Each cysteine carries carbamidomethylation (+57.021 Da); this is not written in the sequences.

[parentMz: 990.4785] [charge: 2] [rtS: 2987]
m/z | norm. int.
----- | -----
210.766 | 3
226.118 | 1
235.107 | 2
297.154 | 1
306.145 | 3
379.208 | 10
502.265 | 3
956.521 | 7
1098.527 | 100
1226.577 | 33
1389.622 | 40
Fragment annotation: 226.118 int(QP); 235.107 b2; 306.145 b3; 379.208 y3; 502.265 int(LYQP); 1098.527 y10; 1226.577 y11
Sequences that fit:
#1 YAAATLYQPGVTYSDGFR | 90%
Modified residues: none
Elemental formula: C91H130N22O28
Bonds covered: 5 of 17
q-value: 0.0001
Species: Chlamydomonas reinhardtii
Precursor neutral mass: 1978.942 Da
Order not shown by the fragments: Y1-A2, A4-Y7, P9-D15, G16-R18

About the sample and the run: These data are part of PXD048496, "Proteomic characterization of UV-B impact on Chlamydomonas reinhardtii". The biological material was derived from Chlamydomonas reinhardtii. Sample conditions: material: cells, membrane-enriched pellet; treatment: control (UV-B blocked); time: 16 h; medium: High Salt Medium. The protease here was trypsin. These spectra were measured on Q Exactive HF.